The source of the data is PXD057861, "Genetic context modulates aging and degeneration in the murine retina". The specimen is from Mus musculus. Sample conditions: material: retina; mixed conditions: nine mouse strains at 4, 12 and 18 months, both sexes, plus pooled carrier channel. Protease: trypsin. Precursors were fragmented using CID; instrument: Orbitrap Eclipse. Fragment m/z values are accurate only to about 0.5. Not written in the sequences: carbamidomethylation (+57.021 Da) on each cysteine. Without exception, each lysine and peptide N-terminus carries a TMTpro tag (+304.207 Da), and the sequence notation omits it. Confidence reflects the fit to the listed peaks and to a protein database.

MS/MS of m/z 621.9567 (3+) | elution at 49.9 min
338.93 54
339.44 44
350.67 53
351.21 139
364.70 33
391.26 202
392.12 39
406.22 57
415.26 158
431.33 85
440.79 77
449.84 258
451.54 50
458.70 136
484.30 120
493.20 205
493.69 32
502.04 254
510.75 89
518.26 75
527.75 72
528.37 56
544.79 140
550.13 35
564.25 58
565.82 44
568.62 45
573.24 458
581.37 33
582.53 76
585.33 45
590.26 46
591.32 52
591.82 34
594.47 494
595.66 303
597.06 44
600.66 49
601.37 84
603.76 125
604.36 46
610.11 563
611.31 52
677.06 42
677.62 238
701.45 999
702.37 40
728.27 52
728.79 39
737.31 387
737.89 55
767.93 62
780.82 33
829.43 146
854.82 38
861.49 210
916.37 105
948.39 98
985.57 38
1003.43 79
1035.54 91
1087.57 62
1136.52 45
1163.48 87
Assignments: y6^2+ 351.21, y3 391.26, y3 13C 392.12, b4^2+ 415.26, y7^2+ 431.33, b6-18^2+ 493.20, y9^2+ 518.26, b7-18^2+ 573.24, b2 581.37, b7^2+ 582.53, y5 604.36, y6 701.45, y6 13C 702.37, b10^2+ 737.31, b4 829.43, y7 861.49, b5 916.37, y8 948.39, b6 1003.43, y9 1035.54, y10 1136.52, b7 1163.48
Call: M(ox)EFTSSCPNVSER
Conf.: 0.99
PTMs: oxidation on M1; Formula: C70[13C]7H123N19[15N]2O28S2; Error: +1.0 ppm; Cleavages seen: 8 of 12; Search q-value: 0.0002; Order not shown by the fragments: M1-E2, N9-V10, S11-R13